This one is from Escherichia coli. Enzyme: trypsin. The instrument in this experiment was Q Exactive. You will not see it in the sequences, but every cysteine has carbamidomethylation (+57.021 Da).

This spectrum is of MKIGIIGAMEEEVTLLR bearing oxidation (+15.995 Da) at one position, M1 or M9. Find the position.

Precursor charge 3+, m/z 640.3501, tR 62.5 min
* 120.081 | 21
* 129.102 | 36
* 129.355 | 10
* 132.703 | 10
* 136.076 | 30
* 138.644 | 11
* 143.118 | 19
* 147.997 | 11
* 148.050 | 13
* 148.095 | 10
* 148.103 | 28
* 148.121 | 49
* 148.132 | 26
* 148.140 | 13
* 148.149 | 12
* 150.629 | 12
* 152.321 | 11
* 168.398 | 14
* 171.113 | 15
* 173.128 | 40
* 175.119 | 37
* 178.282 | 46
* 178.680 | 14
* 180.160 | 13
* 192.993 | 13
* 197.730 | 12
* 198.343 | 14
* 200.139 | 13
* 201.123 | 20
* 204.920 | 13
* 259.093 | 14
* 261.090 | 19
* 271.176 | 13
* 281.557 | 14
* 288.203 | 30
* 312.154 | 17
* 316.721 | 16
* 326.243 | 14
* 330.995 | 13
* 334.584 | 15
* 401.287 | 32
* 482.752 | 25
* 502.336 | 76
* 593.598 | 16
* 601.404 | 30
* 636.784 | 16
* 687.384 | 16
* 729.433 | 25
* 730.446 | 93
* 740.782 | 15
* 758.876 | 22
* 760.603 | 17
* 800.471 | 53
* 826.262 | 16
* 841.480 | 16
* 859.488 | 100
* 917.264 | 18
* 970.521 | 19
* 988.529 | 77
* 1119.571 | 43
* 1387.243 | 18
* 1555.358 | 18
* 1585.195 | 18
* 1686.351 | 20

The ion evidence from b7 at 729.433, b8 at 800.471 and y9 at 1119.571 matches a modified M1 and not a modification on M9. Assigned site M1: M[Oxidation]KIGIIGAMEEEVTLLR.

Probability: 0.99
Ion assignments: 143.12 -> int IG-28, 171.11 -> int IG, 173.13 -> int VT-28, 175.12 -> y1, 201.12 -> int VT, 259.09 -> int EE, 261.09 -> int ME, 271.18 -> y2-17, 288.20 -> y2, 401.29 -> y3, 502.34 -> y4, 601.40 -> y5, 729.43 -> b7, 730.45 -> y6, 800.47 -> b8, 841.48 -> y7-18, 859.49 -> y7, 970.52 -> y8-18, 988.53 -> y8, 1119.57 -> y9